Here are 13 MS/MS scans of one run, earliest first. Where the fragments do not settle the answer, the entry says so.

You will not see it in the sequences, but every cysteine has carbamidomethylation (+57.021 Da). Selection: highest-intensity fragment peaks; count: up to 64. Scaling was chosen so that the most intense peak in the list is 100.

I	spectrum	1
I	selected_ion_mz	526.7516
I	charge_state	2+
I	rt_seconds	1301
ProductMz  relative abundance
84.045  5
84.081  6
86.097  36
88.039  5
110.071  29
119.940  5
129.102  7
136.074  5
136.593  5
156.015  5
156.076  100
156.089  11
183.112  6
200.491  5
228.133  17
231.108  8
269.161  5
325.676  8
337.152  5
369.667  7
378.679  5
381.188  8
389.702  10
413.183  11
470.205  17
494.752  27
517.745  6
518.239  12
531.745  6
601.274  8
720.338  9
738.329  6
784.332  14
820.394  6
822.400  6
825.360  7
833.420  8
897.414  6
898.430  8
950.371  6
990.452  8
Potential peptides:
#1 LNSHM(+15.99)NALH (confident)
Bonds covered: 6 of 8 | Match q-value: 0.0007 | Protein match: Glucose-6-phosphate 1-dehydrogenase (G6PD, P11413) | Taxon: Homo sapiens
Fragment annotation: 86.10 imm L/I; 110.07 imm H; 156.08 y1; 228.13 b2; 269.16 y2; 369.67 y6++; 381.19 y7-CH4SO++; 413.18 y7++; 470.21 y8++; 517.75 precursor-H2O++; 518.24 precursor-NH3++; 601.27 y5; 720.34 b7-CH4SO; 738.33 y6; 784.33 b7; 825.36 y7; 833.42 b8-CH4SO; 897.41 b8

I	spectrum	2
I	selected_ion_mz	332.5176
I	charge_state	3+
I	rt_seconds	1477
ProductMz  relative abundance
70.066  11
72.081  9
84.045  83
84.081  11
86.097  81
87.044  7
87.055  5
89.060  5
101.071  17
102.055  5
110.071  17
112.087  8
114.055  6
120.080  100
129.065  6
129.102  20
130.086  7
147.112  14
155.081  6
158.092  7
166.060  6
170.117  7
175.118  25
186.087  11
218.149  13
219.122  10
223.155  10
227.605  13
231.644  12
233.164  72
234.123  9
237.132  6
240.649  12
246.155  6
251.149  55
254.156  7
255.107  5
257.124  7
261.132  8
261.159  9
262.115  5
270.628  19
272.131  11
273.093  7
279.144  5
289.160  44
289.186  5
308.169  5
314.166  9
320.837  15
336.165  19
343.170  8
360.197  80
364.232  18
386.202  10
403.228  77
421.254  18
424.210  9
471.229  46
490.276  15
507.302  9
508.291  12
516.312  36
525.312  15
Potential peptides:
#1 LHLGSQANR (confident)
Bonds covered: 6 of 8 | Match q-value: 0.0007 | Protein match: Glucose-6-phosphate 1-dehydrogenase (G6PD, P11413) | Taxon: Homo sapiens
Fragment annotation: 84.05 imm Q-NH3; 86.10 imm L/I; 87.06 imm N; 101.07 imm Q; 110.07 imm H; 112.09 imm R-NH3; 158.09 y1-NH3; 175.12 y1; 223.16 a2; 251.15 b2; 272.13 y2-NH3; 279.14 y5-H2O++; 289.16 y2; 308.17 int HLG; 343.17 y3-NH3; 360.20 y3; 364.23 b3; 386.20 int LGSQ; 421.25 b4; 471.23 y4-NH3; 490.28 b5-H2O

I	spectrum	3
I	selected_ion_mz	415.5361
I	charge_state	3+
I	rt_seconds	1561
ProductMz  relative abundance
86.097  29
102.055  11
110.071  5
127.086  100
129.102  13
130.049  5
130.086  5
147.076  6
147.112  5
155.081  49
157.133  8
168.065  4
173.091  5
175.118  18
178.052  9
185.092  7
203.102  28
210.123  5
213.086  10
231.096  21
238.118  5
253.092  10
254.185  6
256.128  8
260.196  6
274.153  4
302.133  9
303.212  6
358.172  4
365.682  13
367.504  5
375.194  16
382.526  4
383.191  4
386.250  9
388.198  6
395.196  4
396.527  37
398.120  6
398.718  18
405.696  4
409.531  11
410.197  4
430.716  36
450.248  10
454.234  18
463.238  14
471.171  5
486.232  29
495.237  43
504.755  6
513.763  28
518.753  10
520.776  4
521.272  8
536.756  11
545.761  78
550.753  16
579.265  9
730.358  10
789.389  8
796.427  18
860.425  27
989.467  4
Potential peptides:
#1 GPTEAD(-18.01)ELM(+15.99)KR (tentative)
#2 GPTEADE(-18.01)LM(+15.99)KR (doubtful)
The peaks do not settle the modification site.
Protein match: Glucose-6-phosphate 1-dehydrogenase (G6PD, P11413) | Taxon: Homo sapiens
Fragment annotation (top candidate): 86.10 imm L/I; 102.06 imm E; 127.09 a2; 155.08 b2; 175.12 y1; 203.10 int TE-CO; 213.09 int TE-H2O; 231.10 int TE; 238.12 b3-H2O; 256.13 b3; 302.13 int TEA; 303.21 y2; 386.25 y3-CH4SO; 395.20 y6++; 396.53 y10+++; 398.72 y7-CH4SO++; 409.53 precursor-H2O+++; 430.72 y7++; 450.25 y3; 463.24 y8-CH4SO++; 486.23 y8-H2O++; 495.24 y8++; 513.76 y9-CH4SO++; 536.76 y9-H2O++; 545.76 y9++; 789.39 y6; 796.43 y7-CH4SO; 860.43 y7; 989.47 y8

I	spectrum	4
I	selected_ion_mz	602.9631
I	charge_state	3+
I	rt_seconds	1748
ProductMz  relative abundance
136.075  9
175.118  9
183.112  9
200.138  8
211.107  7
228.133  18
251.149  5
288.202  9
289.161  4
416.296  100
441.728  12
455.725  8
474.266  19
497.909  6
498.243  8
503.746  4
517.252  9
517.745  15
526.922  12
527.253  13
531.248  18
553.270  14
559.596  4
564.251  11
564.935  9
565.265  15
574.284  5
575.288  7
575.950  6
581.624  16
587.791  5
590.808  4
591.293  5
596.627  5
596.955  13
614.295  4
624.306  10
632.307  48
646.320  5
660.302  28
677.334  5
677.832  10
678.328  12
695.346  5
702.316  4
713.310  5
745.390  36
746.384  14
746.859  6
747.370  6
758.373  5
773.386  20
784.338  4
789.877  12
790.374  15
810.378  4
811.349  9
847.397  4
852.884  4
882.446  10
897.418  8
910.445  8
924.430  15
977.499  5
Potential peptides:
#1 LNSHM(+15.99)NALHLGS(+27.99)QANR (tentative)
Fragment annotation: 175.12 y1; 200.14 a2; 211.11 b2-NH3; 228.13 b2; 289.16 y2; 455.73 y8++; 498.24 y13+++; 517.75 b9++; 527.25 y14+++; 565.27 y15+++; 574.28 b10++; 581.62 precursor-CH4SO+++; 596.96 precursor-H2O+++; 660.30 y6; 678.33 y12++; 713.31 b6; 746.86 y13++; 758.37 y14-CH4SO++; 773.39 y7; 784.34 b7; 790.37 y14++; 847.40 y15++; 897.42 b8; 910.45 y8

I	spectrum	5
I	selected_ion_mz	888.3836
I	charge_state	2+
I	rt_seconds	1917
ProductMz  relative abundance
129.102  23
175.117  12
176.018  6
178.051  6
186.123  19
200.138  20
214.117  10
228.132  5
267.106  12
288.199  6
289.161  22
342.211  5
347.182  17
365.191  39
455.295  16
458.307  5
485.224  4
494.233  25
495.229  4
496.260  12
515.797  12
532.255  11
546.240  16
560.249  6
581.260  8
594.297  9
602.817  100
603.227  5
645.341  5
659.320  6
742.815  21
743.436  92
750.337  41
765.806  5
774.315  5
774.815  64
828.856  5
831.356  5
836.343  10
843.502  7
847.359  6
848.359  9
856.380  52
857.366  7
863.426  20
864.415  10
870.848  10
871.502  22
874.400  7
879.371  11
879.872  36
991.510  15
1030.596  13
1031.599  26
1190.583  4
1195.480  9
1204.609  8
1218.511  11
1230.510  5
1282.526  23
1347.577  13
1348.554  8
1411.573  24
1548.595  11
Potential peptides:
#1 NIHESCM(+15.99)S(+27.99)QIGWNR (fairly confident)
Bonds covered: 9 of 13 | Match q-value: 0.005 | Protein match: Glucose-6-phosphate 1-dehydrogenase (G6PD, P11413) | Taxon: Homo sapiens
Fragment annotation: 175.12 y1; 200.14 a2; 228.13 b2; 289.16 y2; 347.18 b3-H2O; 365.19 b3; 494.23 b4; 532.26 y4; 581.26 b5; 645.34 y5; 742.82 y12-CH4SO++; 765.81 y12-H2O++; 774.82 y12++; 831.36 y13++; 856.38 precursor-CH4SO++; 879.37 precursor-H2O++; 879.87 precursor-NH3++; 1195.48 y9; 1282.53 y10; 1411.57 y11

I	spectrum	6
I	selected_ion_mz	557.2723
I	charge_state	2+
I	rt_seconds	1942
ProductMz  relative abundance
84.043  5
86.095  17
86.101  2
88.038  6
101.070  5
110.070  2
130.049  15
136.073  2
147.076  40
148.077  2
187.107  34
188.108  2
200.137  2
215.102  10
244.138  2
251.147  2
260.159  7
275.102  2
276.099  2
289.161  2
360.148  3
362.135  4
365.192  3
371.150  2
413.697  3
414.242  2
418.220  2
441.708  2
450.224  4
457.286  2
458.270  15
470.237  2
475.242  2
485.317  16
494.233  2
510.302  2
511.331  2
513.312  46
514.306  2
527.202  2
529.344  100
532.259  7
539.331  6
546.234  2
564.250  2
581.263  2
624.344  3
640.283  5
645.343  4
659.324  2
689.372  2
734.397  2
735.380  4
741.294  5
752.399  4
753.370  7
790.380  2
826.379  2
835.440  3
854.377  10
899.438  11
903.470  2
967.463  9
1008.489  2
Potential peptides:
#1 DVM(+15.99)QNHLLQ (confident)
Bonds covered: 7 of 8 | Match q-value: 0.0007 | Protein match: Glucose-6-phosphate 1-dehydrogenase (G6PD, P11413) | Taxon: Homo sapiens
Fragment annotation: 84.04 imm Q-NH3; 86.10 imm L/I; 88.04 a1; 101.07 imm Q; 110.07 imm H; 130.05 y1-NH3; 147.08 y1; 148.08 y1 iso1; 187.11 a2; 215.10 b2; 251.15 int HL; 260.16 y2; 276.10 int M(+15.99)Q; 362.14 b3; 365.19 int NHL; 371.15 b6++; 418.22 y7-CH4SO++; 441.71 y7-NH3++; 450.22 y7++; 510.30 y4; 527.20 int M(+15.99)QNH; 624.34 y5; 735.38 y6-NH3; 741.29 b6; 752.40 y6; 790.38 b7-CH4SO; 826.38 a7; 835.44 y7-CH4SO; 854.38 b7; 899.44 y7; 903.47 b8-CH4SO; 967.46 b8

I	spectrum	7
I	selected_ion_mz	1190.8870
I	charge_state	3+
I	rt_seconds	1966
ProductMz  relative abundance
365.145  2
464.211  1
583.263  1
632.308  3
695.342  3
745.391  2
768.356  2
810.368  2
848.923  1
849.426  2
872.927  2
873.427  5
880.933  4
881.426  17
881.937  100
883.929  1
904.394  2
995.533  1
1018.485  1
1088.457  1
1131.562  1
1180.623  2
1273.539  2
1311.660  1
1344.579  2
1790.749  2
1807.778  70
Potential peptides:
#1 NSYVAGQYDDAASYQRLNSHM(+15.99)NALHLGSQANR as its M+3 isotope (doubtful)
#2 NSYVAGQYDDAASYQRLNSH(+15.99)MNALHLGSQANR as its M+3 isotope (doubtful)
The peaks do not settle the modification site.
Fragment annotation (top candidate): 365.15 b3; 464.21 b4; 632.31 y6; 745.39 y7; 880.93 y16-H2O++; 881.43 y16-NH3++; 995.53 y9; 1180.62 y11

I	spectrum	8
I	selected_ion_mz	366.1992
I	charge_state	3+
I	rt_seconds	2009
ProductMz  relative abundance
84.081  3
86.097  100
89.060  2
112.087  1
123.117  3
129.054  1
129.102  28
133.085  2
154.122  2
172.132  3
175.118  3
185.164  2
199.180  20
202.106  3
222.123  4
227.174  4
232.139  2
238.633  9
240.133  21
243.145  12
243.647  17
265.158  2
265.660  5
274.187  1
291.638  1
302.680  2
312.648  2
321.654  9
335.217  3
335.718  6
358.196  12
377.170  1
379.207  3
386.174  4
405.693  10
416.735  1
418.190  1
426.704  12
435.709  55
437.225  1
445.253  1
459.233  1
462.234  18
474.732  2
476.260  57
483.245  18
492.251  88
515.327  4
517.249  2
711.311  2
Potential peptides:
#1 IIVEKPFGR + a calcium ion in place of two protons (+37.947 Da) (site open) (fairly confident)
Protein match: Glucose-6-phosphate 1-dehydrogenase (G6PD, P11413) | Taxon: Homo sapiens
Fragment annotation: 84.08 imm K-NH3; 86.10 imm L/I; 112.09 imm R-NH3; 175.12 y1; 199.18 a2; 227.17 b2; 232.14 y2; 238.63 y4++; 302.68 y5++; 377.17 y6-H2O++; 379.21 y3; 386.17 y6++; 426.70 y7-H2O++; 435.71 y7++; 459.23 y4-NH3; 476.26 y4; 483.25 y8-H2O++; 492.25 y8++

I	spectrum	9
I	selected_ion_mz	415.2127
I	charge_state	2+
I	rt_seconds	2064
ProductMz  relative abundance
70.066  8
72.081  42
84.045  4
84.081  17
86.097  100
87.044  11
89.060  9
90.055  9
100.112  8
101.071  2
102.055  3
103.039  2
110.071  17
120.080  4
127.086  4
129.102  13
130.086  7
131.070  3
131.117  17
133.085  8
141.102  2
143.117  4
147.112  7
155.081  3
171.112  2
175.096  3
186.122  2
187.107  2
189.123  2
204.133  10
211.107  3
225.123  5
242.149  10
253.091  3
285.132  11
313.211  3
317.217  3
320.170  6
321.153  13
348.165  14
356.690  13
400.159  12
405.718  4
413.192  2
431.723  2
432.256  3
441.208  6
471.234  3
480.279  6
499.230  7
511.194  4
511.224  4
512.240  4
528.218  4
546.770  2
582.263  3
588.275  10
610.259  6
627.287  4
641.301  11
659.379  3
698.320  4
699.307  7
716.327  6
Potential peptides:
#1 LQFHDVA (confident)
Bonds covered: 5 of 6 | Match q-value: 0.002 | Protein match: Glucose-6-phosphate 1-dehydrogenase (G6PD, P11413) | Taxon: Homo sapiens
Fragment annotation: 72.08 imm V; 84.05 imm Q-NH3; 86.10 imm L/I; 90.06 y1; 101.07 imm Q; 110.07 imm H; 120.08 imm F; 171.11 y2-H2O; 189.12 y2; 225.12 b2-NH3; 242.15 b2; 253.09 int HD; 285.13 int FH; 321.15 b5++; 400.16 int FHD; 413.19 int QFH; 441.21 y4; 499.23 int FHDV; 528.22 int QFHD; 588.28 y5; 641.30 b5; 698.32 y6-H2O; 699.31 y6-NH3; 716.33 y6

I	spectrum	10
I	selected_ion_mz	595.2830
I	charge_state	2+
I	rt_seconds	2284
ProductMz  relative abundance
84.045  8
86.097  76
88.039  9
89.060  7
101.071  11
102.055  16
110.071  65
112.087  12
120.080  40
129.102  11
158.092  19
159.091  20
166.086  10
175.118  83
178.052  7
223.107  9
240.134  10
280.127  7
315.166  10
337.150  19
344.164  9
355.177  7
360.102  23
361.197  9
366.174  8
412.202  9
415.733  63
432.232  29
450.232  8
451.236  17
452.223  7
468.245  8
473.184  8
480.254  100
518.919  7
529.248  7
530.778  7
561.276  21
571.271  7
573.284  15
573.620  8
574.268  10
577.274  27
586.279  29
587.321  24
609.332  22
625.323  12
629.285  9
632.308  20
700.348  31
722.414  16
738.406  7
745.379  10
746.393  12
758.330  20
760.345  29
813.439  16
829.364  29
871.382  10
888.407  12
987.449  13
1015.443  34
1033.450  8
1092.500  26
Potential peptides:
#1 (+27.99)-SDELREAWR (leaning)
#2 S(+27.99)DELREAWR (doubtful)
The peaks do not settle the modification site.
Protein match: Glucose-6-phosphate 1-dehydrogenase (G6PD, P11413) | Taxon: Homo sapiens
Fragment annotation (top candidate): 84.05 imm E-H2O; 86.10 imm L/I; 88.04 a1; 102.06 imm E; 112.09 imm R-NH3; 158.09 y1-NH3; 159.09 imm W; 175.12 y1; 360.10 b3; 361.20 y2; 415.73 y6++; 432.23 y3; 473.18 b4; 480.25 y7++; 561.28 y4; 586.28 precursor-H2O++; 629.29 b5; 700.35 y5-NH3; 758.33 b6; 813.44 y6-NH3; 829.36 b7; 987.45 a8; 1015.44 b8

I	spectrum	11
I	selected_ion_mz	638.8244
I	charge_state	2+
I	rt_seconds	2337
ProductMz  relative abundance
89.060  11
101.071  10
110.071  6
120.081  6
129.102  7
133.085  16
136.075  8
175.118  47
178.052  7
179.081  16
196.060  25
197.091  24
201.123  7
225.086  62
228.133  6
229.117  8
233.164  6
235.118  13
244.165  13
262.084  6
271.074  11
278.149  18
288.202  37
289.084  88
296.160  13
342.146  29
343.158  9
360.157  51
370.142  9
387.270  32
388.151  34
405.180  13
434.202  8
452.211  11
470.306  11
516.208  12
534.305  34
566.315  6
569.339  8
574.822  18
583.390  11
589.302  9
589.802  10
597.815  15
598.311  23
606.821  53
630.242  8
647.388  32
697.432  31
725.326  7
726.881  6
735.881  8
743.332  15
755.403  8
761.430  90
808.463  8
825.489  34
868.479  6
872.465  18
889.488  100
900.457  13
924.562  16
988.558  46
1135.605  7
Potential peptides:
#1 (+27.99)-EMVQNLM(+15.99)VLR (fairly confident)
Bonds covered: 8 of 9 | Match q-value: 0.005 | Protein match: Glucose-6-phosphate 1-dehydrogenase (G6PD, P11413) | Taxon: Homo sapiens
Fragment annotation: 101.07 imm Q; 175.12 y1; 228.13 int VQ; 271.07 b2-H2O; 288.20 y2; 289.08 b2; 360.16 a3; 370.14 b3-H2O; 387.27 y3; 388.15 b3; 470.31 y4-CH4SO; 516.21 b4; 534.31 y4; 583.39 y5-CH4SO; 606.82 precursor-CH4SO++; 647.39 y5; 697.43 y6-CH4SO; 725.33 b6-H2O; 743.33 b6; 761.43 y6; 825.49 y7-CH4SO; 872.47 y7-NH3; 889.49 y7; 924.56 y8-CH4SO; 988.56 y8

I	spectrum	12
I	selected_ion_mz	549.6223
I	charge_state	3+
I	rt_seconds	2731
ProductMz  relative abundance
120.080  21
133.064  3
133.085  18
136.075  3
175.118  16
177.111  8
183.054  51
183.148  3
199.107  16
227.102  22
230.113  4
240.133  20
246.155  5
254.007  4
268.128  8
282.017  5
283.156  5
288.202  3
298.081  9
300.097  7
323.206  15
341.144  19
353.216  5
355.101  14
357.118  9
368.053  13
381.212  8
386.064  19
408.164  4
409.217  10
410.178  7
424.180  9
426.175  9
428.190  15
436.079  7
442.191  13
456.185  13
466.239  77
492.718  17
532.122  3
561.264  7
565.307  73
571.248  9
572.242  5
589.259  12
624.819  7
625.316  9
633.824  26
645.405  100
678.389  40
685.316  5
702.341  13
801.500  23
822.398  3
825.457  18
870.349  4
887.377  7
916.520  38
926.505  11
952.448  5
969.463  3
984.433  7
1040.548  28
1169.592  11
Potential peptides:
#1 D(-18.01)GLLPENTFIVGYAR (fairly confident)
Bonds covered: 12 of 14 | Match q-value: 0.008 | Protein match: Glucose-6-phosphate 1-dehydrogenase (G6PD, P11413) | Taxon: Homo sapiens
Fragment annotation: 120.08 imm F; 136.08 imm Y; 175.12 y1; 199.11 int PE-CO; 227.10 int PE; 240.13 a3; 246.16 y2; 268.13 b3; 283.16 y5++; 341.14 int PEN; 353.22 a4; 381.21 b4; 409.22 y3; 442.19 int PENT; 466.24 y4; 565.31 y5; 589.26 int PENTF; 624.82 y11-H2O++; 625.32 y11-NH3++; 633.82 y11++; 678.39 y6; 702.34 int PENTFI; 822.40 b8; 825.46 y7; 926.51 y8; 969.46 b9; 1040.55 y9; 1169.59 y10

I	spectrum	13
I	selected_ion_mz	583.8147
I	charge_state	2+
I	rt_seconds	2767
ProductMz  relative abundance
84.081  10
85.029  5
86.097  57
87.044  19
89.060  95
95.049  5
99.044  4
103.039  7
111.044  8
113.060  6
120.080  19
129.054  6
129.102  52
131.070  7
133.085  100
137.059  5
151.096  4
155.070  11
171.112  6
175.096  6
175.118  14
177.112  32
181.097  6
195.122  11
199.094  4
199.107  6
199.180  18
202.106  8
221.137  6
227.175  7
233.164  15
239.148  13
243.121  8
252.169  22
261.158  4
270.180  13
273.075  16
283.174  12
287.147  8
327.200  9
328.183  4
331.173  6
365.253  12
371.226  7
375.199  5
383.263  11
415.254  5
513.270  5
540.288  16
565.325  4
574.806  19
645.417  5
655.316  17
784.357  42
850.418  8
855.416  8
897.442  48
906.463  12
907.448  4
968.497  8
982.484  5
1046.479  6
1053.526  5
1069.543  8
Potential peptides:
#1 (+27.99)-LKLEDFFAR (tentative)
#2 LK(+27.99)LEDFFAR (doubtful)
The peaks do not settle the modification site.
Protein match: Glucose-6-phosphate 1-dehydrogenase (G6PD, P11413) | Taxon: Homo sapiens
Fragment annotation (top candidate): 84.08 imm K-NH3; 86.10 imm L/I; 120.08 imm F; 175.12 y1; 252.17 b2-H2O; 270.18 b2; 365.25 b3-H2O; 371.23 int KLE; 383.26 b3; 513.27 y8++; 540.29 y4; 574.81 precursor-H2O++; 655.32 y5; 784.36 y6; 897.44 y7

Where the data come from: Source organism: Homo sapiens. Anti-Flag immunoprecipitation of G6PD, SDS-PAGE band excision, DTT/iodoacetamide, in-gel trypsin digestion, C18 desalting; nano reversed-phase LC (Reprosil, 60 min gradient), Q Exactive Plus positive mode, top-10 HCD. Recorded for this sample: strain: HEK293T; material: immunoprecipitated Flag-tagged G6PD (gel band); extract: anti-Flag immunoprecipitation, in-gel tryptic digest. Protein digestion was performed with trypsin. Note that fragmentation was by HCD.